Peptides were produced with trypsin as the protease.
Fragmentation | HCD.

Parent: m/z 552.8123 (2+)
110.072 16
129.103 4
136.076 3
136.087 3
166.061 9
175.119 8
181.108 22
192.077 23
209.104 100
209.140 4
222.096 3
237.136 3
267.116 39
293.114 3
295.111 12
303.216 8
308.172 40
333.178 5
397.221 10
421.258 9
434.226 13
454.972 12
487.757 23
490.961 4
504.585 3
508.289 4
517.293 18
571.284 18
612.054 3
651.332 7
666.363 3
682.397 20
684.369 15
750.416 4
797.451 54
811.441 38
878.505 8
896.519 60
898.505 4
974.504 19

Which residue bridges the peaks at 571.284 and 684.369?
For a gap of 113.085, the match is leucine or isoleucine (L/I), with residue mass 113.084.

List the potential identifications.
1. AHVLIHTGEK (confident, 99%)

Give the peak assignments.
{"y3+": 333.178, "y4+": 434.226, "y5+": 571.284, "y6+": 684.369, "y7+": 797.451, "y8+": 896.519, "y9++": 517.293, "b2+": 209.104, "b3+": 308.172, "b4+": 421.258, "y1-H2O+": 129.103, "y6-H2O+": 666.363, "y8-H2O+": 878.505, "y9-H2O++": 508.289, "a2+": 181.108, "internal-HV-CO": 209.140, "internal-HV": 237.136, "imm H": 110.072}

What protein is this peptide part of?
B-cell CLL/lymphoma 6 member B protein (BCL6B, Q8N143), residues 401 to 410; the same sequence is also encoded elsewhere (other genes: 1).

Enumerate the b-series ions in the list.
b2, b3 and b4.

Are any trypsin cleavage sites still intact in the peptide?
None.